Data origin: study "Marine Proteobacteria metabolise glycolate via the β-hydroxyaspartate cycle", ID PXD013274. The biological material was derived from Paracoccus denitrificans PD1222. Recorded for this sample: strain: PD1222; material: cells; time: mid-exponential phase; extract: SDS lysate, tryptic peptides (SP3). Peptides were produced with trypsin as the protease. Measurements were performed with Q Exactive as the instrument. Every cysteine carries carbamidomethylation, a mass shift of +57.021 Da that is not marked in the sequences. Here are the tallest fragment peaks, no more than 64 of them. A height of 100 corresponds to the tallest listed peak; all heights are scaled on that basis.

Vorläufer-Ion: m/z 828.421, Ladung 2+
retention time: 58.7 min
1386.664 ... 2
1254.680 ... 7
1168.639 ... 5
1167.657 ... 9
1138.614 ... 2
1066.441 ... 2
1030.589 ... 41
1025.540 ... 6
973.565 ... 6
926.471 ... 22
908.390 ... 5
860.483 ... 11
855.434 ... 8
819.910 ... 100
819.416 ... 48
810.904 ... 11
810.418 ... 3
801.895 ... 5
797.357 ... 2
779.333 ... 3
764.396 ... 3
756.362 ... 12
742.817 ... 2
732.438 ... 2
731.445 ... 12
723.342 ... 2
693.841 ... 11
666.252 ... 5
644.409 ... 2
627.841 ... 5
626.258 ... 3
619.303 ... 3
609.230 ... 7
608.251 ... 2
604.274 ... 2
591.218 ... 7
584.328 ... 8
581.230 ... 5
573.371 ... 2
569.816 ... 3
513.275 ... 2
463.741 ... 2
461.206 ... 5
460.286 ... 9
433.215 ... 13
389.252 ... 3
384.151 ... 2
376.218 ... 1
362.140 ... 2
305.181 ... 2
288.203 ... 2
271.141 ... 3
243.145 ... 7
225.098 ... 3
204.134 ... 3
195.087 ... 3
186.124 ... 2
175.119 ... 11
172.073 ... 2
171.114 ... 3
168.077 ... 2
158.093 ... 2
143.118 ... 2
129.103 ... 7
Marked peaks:
175.12,y1 +R
288.20,y2 +L
389.25,y3 +T
460.29,y4 +A
573.37,y5 +I
644.41,y6 +A
731.45,y7 +S
860.48,y8 +E
973.57,y9 +L
1030.59,y10 +G
1167.66,y11 +H
584.33,y11++
1254.68,y12 +S
627.84,y12++
764.40,y15++ +GSE
626.26,b6
168.08,b2-H2O
384.15,b4-H2O
608.25,b6-H2O
609.23,b6-NH3
666.25,b7-NH3
779.33,b8-NH3
1066.44,b11-NH3
158.09,a2
819.42,precursor-H2O++
819.91,precursor-NH3++
143.12,internal GL-CO
171.11,internal GL
195.09,internal HG
225.10,internal SH
Peptide matches:
1. QGSESHGLESAIATLR (99%)
Explained intensity: 65%
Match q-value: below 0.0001
Species: Paracoccus denitrificans
Precursor neutral mass: 1654.827 Da
Order taken from the database: G2-E4